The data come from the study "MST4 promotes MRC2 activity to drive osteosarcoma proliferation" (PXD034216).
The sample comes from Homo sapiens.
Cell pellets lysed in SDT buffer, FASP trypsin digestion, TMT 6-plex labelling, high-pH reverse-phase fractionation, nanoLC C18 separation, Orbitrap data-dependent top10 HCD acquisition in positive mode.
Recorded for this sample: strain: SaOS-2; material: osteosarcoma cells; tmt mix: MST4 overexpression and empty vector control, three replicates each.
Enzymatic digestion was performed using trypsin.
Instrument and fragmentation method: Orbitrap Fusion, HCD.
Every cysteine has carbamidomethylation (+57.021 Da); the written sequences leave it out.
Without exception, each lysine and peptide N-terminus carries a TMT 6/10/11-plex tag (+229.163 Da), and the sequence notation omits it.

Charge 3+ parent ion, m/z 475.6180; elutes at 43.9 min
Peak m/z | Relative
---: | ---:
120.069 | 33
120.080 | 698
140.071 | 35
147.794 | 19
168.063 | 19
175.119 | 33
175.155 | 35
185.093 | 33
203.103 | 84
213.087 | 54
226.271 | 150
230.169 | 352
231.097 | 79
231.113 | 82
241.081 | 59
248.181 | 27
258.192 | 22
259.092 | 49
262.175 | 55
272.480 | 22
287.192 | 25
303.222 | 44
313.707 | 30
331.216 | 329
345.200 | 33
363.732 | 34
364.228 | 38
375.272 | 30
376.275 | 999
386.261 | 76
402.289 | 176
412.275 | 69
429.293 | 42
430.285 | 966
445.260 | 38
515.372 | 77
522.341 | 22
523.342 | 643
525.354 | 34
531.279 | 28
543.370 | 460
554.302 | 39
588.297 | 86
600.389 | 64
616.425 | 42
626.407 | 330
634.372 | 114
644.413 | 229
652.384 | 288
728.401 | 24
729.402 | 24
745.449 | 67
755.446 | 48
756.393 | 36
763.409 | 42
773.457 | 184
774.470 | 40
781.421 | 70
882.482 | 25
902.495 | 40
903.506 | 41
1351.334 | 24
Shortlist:
1. TVITEEFK (confident)
Formula: C60[13C]8H111N11[15N]2O19 | Theoretical neutral mass: 1423.8328 Da | Precursor mass error: -0.5 ppm | Matched intensity: 84% | Bond coverage: 7 of 7 | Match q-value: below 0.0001 | Source protein: Far upstream element-binding protein 3 (FUBP3, Q96I24) | Taxon: Homo sapiens | Neutral mass: 1423.832 Da | Stretches of unproven order: none
Fragment matches: immonium F at 120.08; internal-TE-CO at 203.10; internal-TE-H2O at 213.09; tag ion at 230.17; internal-TE at 231.10; internal-EE-H2O at 241.08; internal-EE at 259.09; y2^2+ at 262.18; a1 at 303.22; b1 at 331.22; y1 at 376.28; a2 at 402.29; b2-H2O at 412.28; b2 at 430.29; a3 at 515.37; y2 at 523.34; b3-H2O at 525.35; b3 at 543.37; a4 at 616.43; b4-H2O at 626.41; y3-H2O at 634.37; b4 at 644.41; y3 at 652.38; b5-H2O at 755.45; y4-H2O at 763.41; b5 at 773.46; y4 at 781.42; y5 at 882.48; b6 at 902.50; b6 13C at 903.51